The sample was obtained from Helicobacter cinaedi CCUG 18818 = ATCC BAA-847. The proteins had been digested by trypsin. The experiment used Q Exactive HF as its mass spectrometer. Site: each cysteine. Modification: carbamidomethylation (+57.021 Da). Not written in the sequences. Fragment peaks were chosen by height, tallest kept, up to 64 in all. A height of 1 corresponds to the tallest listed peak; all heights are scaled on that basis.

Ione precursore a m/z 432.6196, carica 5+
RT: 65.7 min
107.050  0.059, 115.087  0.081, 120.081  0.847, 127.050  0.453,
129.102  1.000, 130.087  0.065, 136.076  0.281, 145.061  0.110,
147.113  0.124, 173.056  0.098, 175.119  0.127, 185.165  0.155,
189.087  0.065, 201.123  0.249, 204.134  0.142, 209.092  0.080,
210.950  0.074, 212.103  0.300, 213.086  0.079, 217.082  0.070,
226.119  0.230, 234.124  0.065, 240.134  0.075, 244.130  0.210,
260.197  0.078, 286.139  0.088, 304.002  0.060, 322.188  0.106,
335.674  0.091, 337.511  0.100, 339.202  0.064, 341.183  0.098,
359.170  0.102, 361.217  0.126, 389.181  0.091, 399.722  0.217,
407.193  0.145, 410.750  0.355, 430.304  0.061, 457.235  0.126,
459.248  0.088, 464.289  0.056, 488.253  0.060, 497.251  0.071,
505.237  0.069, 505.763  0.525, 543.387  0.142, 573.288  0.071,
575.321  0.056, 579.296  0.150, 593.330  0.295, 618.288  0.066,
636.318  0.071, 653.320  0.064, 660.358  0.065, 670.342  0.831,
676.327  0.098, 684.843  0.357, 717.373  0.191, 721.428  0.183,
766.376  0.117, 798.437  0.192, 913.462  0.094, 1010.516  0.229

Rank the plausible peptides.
{"GDLVDKYPNFPDKPNHFR": "99%"}

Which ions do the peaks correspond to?
120.081 = Imm-F, 670.342 = y5, 505.763 = y8++, 684.843 = y11++, 212.103 = internal-PN, 136.076 = Imm-Y, 1010.516 = y8, 399.722 = y6++, 244.130 = internal-DK, 798.437 = y6, 579.296 = y9++, 407.193 = internal-DKY, 175.119 = y1, 457.235 = y7++, 766.376 = y12++, 145.061 = a2, 322.188 = y2, 359.170 = internal-PNF, 337.511 = y8+++, 341.183 = internal-PDK, 676.327 = y11-NH3++, 173.056 = b2, 913.462 = y7, 335.674 = y5++, 459.248 = y3, 286.139 = b3, 213.086 = internal-PD, 497.251 = b13+++, 573.288 = y4, 636.318 = y10++, 653.320 = y5-NH3, 488.253 = internal-FPDK